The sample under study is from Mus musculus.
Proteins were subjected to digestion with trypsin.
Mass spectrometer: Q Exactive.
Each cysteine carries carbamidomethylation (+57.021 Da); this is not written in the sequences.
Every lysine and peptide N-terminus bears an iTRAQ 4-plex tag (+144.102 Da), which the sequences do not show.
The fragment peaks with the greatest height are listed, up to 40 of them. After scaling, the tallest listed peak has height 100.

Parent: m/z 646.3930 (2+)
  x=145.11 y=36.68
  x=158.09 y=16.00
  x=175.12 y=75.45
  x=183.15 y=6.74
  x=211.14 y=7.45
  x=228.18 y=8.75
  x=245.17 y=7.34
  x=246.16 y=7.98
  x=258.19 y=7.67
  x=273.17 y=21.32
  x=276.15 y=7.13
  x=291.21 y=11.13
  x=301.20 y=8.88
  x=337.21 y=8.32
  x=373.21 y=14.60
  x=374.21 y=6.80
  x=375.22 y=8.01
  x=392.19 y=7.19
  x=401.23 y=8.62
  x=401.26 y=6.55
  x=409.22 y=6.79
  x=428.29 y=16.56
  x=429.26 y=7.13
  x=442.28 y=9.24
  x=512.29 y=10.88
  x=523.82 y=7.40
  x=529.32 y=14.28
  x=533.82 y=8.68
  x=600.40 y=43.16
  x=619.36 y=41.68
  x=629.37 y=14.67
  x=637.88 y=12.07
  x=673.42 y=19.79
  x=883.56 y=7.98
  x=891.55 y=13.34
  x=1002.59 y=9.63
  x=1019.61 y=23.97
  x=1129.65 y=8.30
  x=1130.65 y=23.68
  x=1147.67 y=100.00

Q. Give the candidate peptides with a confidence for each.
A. QQKPIYAR
Probability: 0.90

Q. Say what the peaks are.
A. 175.12 (y1) | 619.36 (y5) | 145.11 (intact tag) | 1019.61 (y7) | 273.17 (b1) | 673.42 (b3) | 158.09 (y1-NH3) | 891.55 (y6) | 637.88 (prec-NH3++) | 1002.59 (y7-NH3) | 442.28 (b5++) | 401.23 (b2) | 246.16 (y2) | 883.56 (b5) | 211.14 (int(PI)) | 523.82 (b6++) | 245.17 (a1) | 392.19 (y3-NH3) | 374.21 (int(PIY)) | 409.22 (y3) | 183.15 (int(PI-CO)) | 401.26 (int(QK))

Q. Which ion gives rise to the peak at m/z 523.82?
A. The peak at m/z 523.82 is b6++: the first 6 residues (QQKPIY), charge 2+.

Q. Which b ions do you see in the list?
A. b1, b2, b3, b5 and b6.

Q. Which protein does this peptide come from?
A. Outer dynein arm-docking complex subunit 4 (Odad4, Q9D4B2), residues 239 to 246.

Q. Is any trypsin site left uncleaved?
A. Zero missed sites.